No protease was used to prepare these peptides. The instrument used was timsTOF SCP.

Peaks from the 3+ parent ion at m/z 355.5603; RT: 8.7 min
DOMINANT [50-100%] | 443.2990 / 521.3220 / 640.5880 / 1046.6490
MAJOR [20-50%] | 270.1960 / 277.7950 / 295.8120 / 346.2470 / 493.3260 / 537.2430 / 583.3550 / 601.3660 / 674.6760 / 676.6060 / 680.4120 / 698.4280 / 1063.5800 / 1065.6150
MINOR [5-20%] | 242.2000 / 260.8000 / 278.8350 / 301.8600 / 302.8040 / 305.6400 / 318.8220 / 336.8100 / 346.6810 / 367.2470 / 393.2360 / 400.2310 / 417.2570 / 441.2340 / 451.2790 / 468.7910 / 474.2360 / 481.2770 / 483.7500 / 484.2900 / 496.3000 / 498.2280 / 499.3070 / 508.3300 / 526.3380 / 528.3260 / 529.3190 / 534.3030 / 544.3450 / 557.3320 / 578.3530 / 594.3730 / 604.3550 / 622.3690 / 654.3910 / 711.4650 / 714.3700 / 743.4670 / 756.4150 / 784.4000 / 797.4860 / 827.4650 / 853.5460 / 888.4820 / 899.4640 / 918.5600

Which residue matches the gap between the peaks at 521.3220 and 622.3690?
The gap comes to 101.0470. The residue that fits is threonine (T), residue mass 101.0477.

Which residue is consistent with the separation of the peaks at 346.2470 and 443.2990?
It works out to 97.0520, which fits proline (P) (residue mass 97.0528).

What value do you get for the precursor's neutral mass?
In daltons, 1063.659, from (m/z − 1.00728) × 3.

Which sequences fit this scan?
RLPPGTPKAK
Estimated probability: 0.99

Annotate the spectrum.
521.3220	b5
443.2990	y4
270.1960	b2
601.3660	y6
680.4120	y7-H2O
493.3260	a5
698.4280	y7
583.3550	y6-H2O
346.2470	y3
594.3730	a6
918.5600	b9
367.2470	b3
604.3550	b6-H2O
622.3690	b6
544.3450	y5
526.3380	y5-H2O
481.2770	int(PGTPK)
242.2000	a2

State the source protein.
Trafficking protein particle complex subunit 14 (TRAPPC14, Q8WVR3), residues 160 to 169.

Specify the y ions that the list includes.
y3, y4, y5, y6 and y7.